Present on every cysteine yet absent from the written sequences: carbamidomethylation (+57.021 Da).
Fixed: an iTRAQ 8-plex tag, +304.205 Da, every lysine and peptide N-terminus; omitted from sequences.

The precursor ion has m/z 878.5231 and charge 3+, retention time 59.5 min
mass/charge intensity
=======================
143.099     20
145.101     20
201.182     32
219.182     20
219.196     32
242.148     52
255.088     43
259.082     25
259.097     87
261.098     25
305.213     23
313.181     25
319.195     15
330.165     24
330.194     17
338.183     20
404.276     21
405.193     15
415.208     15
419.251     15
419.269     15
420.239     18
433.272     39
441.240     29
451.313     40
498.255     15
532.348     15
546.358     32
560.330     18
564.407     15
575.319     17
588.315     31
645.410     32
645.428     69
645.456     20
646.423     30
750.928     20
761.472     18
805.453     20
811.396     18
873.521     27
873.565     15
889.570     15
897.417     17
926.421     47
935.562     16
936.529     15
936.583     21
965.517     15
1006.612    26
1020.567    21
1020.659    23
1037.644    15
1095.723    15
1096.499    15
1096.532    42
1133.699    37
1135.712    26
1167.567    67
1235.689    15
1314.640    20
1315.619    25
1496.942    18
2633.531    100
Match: NLIDLFIPFLHAGAENLK
Confidence in the match: 90%
Alternative assignments: none
Modifications: only the fixed ones
Calculated mass: 2632.5202 Da
Error: +10.3 ppm
Matched intensity: 22%
Bonds covered: 8 of 17
Precursor neutral mass: 2632.547 Da
Order not shown by the fragments: D4-L5, F6-I7, P8-A12, G13-N16
Peaks accounted for: 451.313 = y1; 564.407 = y2; 935.562 = y6; 750.928 = y11(2+); 419.251 = b1; 532.348 = b2; 645.428 = b3; 873.521 = b5; 1133.699 = b7; 2633.531 = precursor; 305.213 = cleaved tag

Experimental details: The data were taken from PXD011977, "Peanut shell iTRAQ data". Sample origin: Arachis hypogaea. Recorded for this sample: run type: fraction series; material: shell; extract: high-pH reversed-phase peptide fraction; itraq channels: mixed treatment conditions. The digest was prepared with trypsin. MS used: TripleTOF 5600.